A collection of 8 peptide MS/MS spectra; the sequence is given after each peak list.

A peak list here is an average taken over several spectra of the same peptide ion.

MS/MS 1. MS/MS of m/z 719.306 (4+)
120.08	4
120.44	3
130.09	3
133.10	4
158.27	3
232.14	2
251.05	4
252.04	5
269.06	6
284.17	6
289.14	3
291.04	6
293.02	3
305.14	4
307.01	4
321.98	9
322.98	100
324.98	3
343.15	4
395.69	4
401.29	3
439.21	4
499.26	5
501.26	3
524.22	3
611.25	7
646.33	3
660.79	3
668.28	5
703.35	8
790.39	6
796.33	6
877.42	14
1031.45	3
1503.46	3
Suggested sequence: GQHGSGSGQSSSNDTHGSGSGQSSGFSQHK
ID confidence: high
Other possibilities: none
Modifications: none
Monoisotopic mass: 2873.1945 Da
Fragment ions: imm. F at 120.08, y1-NH3 at 130.09, y2 at 284.17, b3-H2O at 305.14, y7++ at 395.69, y8++ at 439.21, y4 at 499.26, b6 at 524.22, b7 at 611.25, y5 at 646.33, b8 at 668.28, y6 at 703.35, y7 at 790.39, b9 at 796.33, y8 at 877.42

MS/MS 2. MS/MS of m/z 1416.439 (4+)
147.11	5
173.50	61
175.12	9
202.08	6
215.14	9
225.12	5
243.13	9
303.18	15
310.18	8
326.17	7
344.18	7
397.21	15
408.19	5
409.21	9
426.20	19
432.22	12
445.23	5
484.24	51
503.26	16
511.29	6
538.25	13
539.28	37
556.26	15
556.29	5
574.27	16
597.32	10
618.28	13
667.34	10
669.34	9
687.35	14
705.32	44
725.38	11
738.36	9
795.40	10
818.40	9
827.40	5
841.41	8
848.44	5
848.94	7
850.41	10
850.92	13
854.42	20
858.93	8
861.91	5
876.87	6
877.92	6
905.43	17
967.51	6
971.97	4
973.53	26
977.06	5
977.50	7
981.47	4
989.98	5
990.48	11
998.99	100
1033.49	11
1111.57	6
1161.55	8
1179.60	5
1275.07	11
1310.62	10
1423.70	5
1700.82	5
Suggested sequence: QLLNNM[Oxidation]RSQYEQLAEQNRKDAEAWFNEKSKELTTEIDNNIEQISSYK
ID confidence: high
Other possibilities: none
Modifications: oxidation on M6
Monoisotopic mass: 5661.7282 Da
Fragment ions: y1 at 147.11, b2-NH3 at 225.12, y2 at 310.18, int ELT-H2O at 326.17, int ELT at 344.18, y3 at 397.21, int ELTT at 445.23, y4 at 484.24, y5 at 597.32, y6 at 725.38, y14-H2O++ at 818.40, y14++ at 827.40, y7 at 854.42, y15++ at 877.92, y8 at 967.51, y17-H2O++ at 989.98, y17-NH3++ at 990.48, y17++ at 998.99, y11 at 1310.62, y12 at 1423.70

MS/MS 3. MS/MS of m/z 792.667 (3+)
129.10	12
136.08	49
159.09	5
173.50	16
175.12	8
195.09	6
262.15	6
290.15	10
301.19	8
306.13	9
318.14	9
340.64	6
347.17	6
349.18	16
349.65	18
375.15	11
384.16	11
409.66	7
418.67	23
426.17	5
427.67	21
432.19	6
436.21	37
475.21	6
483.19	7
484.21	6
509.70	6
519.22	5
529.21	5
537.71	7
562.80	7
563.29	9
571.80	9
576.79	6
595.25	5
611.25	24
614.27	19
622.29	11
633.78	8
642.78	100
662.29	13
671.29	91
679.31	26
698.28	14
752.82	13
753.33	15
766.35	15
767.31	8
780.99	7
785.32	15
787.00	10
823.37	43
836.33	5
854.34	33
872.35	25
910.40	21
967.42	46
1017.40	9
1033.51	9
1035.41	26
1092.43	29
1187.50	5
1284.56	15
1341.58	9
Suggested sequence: HGSGSGQSSSYGPYGSGSGWSSSRG
ID confidence: high
Other possibilities: none
Modifications: none
Monoisotopic mass: 2374.9799 Da
Fragment ions: imm. Y at 136.08, imm. W at 159.09, b2 at 195.09, b7++ at 306.13, int YGP at 318.14, b8-H2O++ at 340.64, b8++ at 349.65, b9-H2O++ at 384.16, b5 at 426.17, b10-H2O++ at 427.67, y9-NH3++ at 432.19, b6 at 483.19, y10++ at 484.21, b12-H2O++ at 537.71, b13++ at 595.25, b7 at 611.25, y13-H2O++ at 633.78, y13++ at 642.78, y6-NH3 at 662.29, y14++ at 671.29, y6 at 679.31, b8 at 698.28, y15++ at 752.82, y15++ iso1 at 753.33, b9-H2O at 767.31, b9 at 785.32, precursor-NH3+++ at 787.00, y8 at 823.37, b10-H2O at 854.34, b10 at 872.35, y10 at 967.42, b11-H2O at 1017.40, b11 at 1035.41, b12 at 1092.43, y12 at 1187.50, y13 at 1284.56, y14 at 1341.58

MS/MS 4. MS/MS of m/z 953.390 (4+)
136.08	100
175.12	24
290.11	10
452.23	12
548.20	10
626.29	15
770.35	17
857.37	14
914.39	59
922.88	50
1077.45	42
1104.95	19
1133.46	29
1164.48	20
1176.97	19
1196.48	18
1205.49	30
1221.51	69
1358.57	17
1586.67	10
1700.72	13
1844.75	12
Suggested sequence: GGGGGGRGSYGSGGSSYGSGGGSYGSGGGGGGHGSYGSGSSSGGYR
ID confidence: high
Other possibilities: none
Modifications: none
Monoisotopic mass: 3809.5307 Da
Fragment ions: imm. Y at 136.08, y1 at 175.12, y4 at 452.23, y6 at 626.29, y8 at 770.35, y9 at 857.37, y10 at 914.39, y22++ at 922.88, y11 at 1077.45, y26++ at 1104.95, y27++ at 1133.46, y12 at 1164.48, y28++ at 1176.97, y29-H2O++ at 1196.48, y29++ at 1205.49, y13 at 1221.51, y14 at 1358.57, y18 at 1586.67, y20 at 1700.72, y22 at 1844.75

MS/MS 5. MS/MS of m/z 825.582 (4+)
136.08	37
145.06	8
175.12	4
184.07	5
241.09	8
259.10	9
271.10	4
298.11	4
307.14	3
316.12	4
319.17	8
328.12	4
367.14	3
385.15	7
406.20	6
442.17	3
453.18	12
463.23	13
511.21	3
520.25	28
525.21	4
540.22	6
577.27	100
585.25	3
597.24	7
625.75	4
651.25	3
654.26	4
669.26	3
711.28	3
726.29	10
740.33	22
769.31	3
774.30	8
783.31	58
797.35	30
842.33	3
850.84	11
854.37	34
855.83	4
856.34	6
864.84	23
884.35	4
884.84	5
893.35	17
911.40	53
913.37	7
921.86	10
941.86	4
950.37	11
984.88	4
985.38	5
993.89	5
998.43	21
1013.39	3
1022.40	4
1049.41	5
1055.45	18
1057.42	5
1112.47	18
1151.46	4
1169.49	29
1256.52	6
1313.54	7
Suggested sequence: GSGGGHSGGSGGGHSGGSGGNYGGGSGSGGGSGGGYGGGSGSR
ID confidence: very high
Other possibilities: none
Modifications: none
Monoisotopic mass: 3298.2989 Da
Fragment ions: imm. Y at 136.08, b2 at 145.06, y1 at 175.12, b3-H2O at 184.07, b4-H2O at 241.09, b4 at 259.10, b5-H2O at 298.11, b5 at 316.12, y3 at 319.17, y4 at 406.20, b6 at 453.18, y5 at 463.23, y6 at 520.25, b14++ at 525.21, b7 at 540.22, y7 at 577.27, y15++ at 585.25, b8 at 597.24, b17++ at 625.75, b9 at 654.26, b18++ at 669.26, b20++ at 726.29, y8 at 740.33, b21-H2O++ at 774.30, b21++ at 783.31, y9 at 797.35, y10 at 854.37, b22-H2O++ at 855.83, b22-H2O++ iso1 at 856.34, b22++ at 864.84, b23-H2O++ at 884.35, b23-NH3++ at 884.84, b23++ at 893.35, y11 at 911.40, b24++ at 921.86, b25-NH3++ at 941.86, b25++ at 950.37, b26-H2O++ at 984.88, b26-NH3++ at 985.38, b26++ at 993.89, y12 at 998.43, b41+++ at 1013.39, b27++ at 1022.40, b14 at 1049.41, y13 at 1055.45, y14 at 1112.47, y15 at 1169.49, y16 at 1256.52, y17 at 1313.54

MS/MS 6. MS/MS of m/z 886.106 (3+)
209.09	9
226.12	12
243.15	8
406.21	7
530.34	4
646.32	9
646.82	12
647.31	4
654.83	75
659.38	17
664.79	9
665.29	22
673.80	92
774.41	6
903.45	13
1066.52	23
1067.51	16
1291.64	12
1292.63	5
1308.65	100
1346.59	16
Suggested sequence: LGNM[Oxidation]QGLVEDFKNKYEDEINKR
ID confidence: high
Other possibilities: none
Modifications: oxidation on M4
Monoisotopic mass: 2655.2963 Da
Fragment ions: int KN at 243.15, int NKY at 406.21, y4 at 530.34, y10-NH3++ at 646.32, y10-NH3++ iso1 at 646.82, y10-NH3++ iso2 at 647.31, y10++ at 654.83, y5 at 659.38, y6 at 774.41, y7 at 903.45, y8 at 1066.52, y8 iso1 at 1067.51, y10 at 1308.65

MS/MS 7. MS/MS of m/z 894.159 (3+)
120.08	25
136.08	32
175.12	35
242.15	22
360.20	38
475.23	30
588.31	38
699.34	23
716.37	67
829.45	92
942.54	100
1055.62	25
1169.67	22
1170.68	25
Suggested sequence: ELQNKILTATVDNANILLQIDNAR
ID confidence: high
Other possibilities: none
Modifications: none
Monoisotopic mass: 2679.4555 Da
Fragment ions: y1 at 175.12, int LQ at 242.15, y3 at 360.20, y4 at 475.23, y5 at 588.31, y6-NH3 at 699.34, y6 at 716.37, y7 at 829.45, y8 at 942.54, y9 at 1055.62, y10 at 1169.67, y10 iso1 at 1170.68

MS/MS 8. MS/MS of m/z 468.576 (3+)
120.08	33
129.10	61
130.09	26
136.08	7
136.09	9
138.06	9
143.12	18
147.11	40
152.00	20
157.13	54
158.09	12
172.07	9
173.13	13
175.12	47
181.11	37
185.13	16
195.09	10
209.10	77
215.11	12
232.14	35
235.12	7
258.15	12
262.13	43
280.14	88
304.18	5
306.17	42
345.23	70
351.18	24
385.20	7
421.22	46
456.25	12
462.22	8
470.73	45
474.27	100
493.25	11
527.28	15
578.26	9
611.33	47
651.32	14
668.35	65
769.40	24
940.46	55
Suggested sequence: AAHALGNTGHEIGR
ID confidence: very high
Other possibilities: none
Modifications: none
Monoisotopic mass: 1402.7066 Da
Fragment ions: int AL-CO at 157.13, y1-NH3 at 158.09, int GN at 172.07, y1 at 175.12, int AH-CO at 181.11, int AL at 185.13, int GH at 195.09, int AH at 209.10, y2-NH3 at 215.11, y2 at 232.14, b3-H2O at 262.13, b3 at 280.14, y5++ at 306.17, y3 at 345.23, b4 at 351.18, y7++ at 385.20, y12+++ at 421.22, y4-H2O at 456.25, y9-NH3++ at 462.22, y9++ at 470.73, y4 at 474.27, y10++ at 527.28, y5 at 611.33, y6-NH3 at 651.32, y6 at 668.35, y7 at 769.40, y9 at 940.46

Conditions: This sample is of Homo sapiens origin. The spectra were recorded with HCD fragmentation.